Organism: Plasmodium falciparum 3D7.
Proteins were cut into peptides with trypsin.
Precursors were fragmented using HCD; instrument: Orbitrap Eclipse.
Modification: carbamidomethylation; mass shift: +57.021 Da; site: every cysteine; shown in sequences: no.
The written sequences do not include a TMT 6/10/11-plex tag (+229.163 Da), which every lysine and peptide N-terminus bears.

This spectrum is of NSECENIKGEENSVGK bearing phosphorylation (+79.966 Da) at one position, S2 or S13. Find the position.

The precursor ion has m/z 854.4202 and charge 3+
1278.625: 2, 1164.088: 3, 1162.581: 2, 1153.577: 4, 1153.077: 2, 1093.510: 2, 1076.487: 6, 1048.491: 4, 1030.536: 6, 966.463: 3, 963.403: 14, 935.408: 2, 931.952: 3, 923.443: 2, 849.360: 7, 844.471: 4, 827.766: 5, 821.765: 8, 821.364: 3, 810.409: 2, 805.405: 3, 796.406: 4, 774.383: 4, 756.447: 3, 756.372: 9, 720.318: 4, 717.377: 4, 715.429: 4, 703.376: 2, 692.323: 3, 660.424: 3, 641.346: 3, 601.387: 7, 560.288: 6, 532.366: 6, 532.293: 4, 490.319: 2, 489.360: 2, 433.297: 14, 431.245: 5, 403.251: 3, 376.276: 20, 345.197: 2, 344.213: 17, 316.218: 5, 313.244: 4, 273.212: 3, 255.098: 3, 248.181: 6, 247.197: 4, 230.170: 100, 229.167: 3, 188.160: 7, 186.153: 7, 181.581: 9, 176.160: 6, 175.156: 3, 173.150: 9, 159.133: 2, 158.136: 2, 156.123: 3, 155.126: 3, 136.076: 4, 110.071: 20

Judged by b3 at 560.288, b5 at 849.360 and b7 at 1076.487, the fit is to S13 and not to S2. Modification site S13, peptide NSECENIKGEENS[+79.9663]VGK.

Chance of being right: 99%
Peak annotations:
230.170: cleaved tag
376.276: y1
344.213: b1
963.403: b6
433.297: y2
821.765: precursor-H3PO4^3
849.360: b5
601.387: y4-H3PO4
560.288: b3
1076.487: b7
532.366: y3
1030.536: y8-H3PO4
316.218: a1
431.245: b2
532.293: a3
844.471: y6-H3PO4
720.318: b4
715.429: y5-H3PO4
717.377: b8^2
1048.491: a7
931.952: b12^2
821.364: a5
966.463: b13-H3PO4^2
692.323: a4
403.251: a2
935.408: a6
810.409: b10^2
923.443: b12-NH3^2